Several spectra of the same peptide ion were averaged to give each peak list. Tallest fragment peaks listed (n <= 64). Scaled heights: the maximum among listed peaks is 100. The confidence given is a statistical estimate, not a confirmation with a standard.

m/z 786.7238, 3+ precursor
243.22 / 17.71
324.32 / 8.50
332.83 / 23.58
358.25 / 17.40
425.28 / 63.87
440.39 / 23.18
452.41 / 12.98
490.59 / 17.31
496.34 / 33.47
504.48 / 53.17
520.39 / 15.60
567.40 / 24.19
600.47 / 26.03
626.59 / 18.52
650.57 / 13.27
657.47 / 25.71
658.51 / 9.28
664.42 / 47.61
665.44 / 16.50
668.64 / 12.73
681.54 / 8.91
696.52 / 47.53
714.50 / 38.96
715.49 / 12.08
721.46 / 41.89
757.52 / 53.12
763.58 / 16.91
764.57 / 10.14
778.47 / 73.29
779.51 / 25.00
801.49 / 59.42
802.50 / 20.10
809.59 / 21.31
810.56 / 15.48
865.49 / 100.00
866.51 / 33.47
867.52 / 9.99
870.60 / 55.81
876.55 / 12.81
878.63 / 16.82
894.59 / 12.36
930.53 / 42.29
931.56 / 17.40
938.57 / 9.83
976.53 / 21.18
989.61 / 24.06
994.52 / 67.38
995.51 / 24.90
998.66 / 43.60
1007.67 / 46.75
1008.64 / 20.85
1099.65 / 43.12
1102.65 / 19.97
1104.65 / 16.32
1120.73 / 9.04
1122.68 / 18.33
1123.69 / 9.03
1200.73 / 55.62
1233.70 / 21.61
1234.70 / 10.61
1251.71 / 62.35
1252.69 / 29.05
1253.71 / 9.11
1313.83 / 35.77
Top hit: EDPTLKPILDEIESGGPAAM(ox)MK
Estimated confidence: 0.50
Other contenders: EDPTLKPILDEIESGGPAAMM(ox)K - 0.50
What each peak is for the first candidate: 332.83 y6(2+) | 425.28 y3 | 496.34 y4 | 504.48 b9(2+) | 567.40 y5 | 626.59 b11(2+) | 664.42 y6 | 665.44 y6 isotope | 721.46 y7 | 763.58 b7-H2O | 764.57 b7-H2O isotope | 778.47 y8 | 779.51 y8 isotope | 865.49 y9 | 866.51 y9 isotope | 876.55 b8-H2O | 894.59 b8 | 976.53 y10-H2O | 989.61 b9-H2O | 994.52 y10 | 995.51 y10 isotope | 1007.67 b9 | 1008.64 b9 isotope | 1104.65 b10-H2O | 1122.68 b10 | 1123.69 b10 isotope | 1233.70 b11-H2O | 1234.70 b11-H2O isotope | 1251.71 b11 | 1252.69 b11 isotope

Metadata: The sample originates from Zea mays. Fragmentation = HCD. Fragment masses are of low resolution, good to about 0.5 m/z.